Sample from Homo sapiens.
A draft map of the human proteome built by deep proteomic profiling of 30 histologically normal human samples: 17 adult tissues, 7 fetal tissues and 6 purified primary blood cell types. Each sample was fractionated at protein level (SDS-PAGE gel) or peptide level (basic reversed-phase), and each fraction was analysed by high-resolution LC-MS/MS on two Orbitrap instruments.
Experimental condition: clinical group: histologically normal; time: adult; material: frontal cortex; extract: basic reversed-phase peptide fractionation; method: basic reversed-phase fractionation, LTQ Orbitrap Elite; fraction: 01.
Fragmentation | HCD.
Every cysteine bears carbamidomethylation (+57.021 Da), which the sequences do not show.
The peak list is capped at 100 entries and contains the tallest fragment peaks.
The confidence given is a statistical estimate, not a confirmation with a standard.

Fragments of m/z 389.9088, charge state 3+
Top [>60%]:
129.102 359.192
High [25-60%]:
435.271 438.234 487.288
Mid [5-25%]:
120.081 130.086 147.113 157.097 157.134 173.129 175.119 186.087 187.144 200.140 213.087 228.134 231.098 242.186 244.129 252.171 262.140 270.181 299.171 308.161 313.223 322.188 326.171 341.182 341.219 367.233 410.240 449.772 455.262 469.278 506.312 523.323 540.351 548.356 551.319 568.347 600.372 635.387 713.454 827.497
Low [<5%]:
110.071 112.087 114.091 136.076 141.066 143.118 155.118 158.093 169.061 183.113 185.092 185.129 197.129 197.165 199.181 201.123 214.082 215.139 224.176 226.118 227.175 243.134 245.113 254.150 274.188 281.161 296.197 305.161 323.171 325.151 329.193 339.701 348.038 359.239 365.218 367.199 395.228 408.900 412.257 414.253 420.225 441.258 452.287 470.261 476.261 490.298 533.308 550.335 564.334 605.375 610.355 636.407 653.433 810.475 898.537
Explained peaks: 147.113 [y1], 262.140 [y2], 359.192 [y3], 487.288 [y4], 600.372 [y5], 713.454 [y6], 827.497 [y7], 414.253 [y7^2], 898.537 [y8], 449.772 [y8^2], 506.312 [y9^2], 129.102 [y1-H2O], 130.086 [y1-NH3], 244.129 [y2-H2O], 245.113 [y2-NH3], 341.182 [y3-H2O], 469.278 [y4-H2O], 470.261 [y4-NH3], 810.475 [y7-NH3], 441.258 [y8-NH3^2], 299.171 [internal LAN], 341.219 [internal NIL], 412.257 [internal LANI], 112.087 [Imm-R-NH3]
Peptide matches:
* RLANILKPN(deam)K	0.90
Modified residues: deamidation on N9
Formula: C52H94N16O14
Share of listed intensity explained: 47%
Backbone bonds with an ion: 9 of 9
Precursor neutral mass: 1166.705 Da
Residues the ladder does not order: none